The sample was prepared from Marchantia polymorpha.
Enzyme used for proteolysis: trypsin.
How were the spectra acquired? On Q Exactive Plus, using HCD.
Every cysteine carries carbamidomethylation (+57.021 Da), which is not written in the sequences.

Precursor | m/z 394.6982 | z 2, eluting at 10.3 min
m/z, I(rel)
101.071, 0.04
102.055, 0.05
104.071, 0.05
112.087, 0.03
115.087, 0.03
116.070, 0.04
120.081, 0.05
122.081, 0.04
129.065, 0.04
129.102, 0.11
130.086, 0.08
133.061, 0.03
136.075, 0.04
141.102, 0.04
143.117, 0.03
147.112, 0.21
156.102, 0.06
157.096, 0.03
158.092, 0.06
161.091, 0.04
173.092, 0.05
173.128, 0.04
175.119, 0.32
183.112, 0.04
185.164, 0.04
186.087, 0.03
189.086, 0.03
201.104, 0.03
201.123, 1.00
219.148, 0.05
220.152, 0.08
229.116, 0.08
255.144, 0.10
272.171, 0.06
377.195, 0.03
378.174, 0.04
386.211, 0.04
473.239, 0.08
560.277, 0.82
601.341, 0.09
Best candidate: DISSNPR, probability 98%
Mods: none; Precursor neutral mass: 787.382 Da; Order not fixed by the main ion series: D1-I2
Labelled peaks: 112.087 imm. R-17, 158.092 y1-17, 175.119 y1, 201.123 a2, 229.116 b2, 255.144 y2-17, 272.171 y2, 386.211 y3, 473.239 y4, 560.277 y5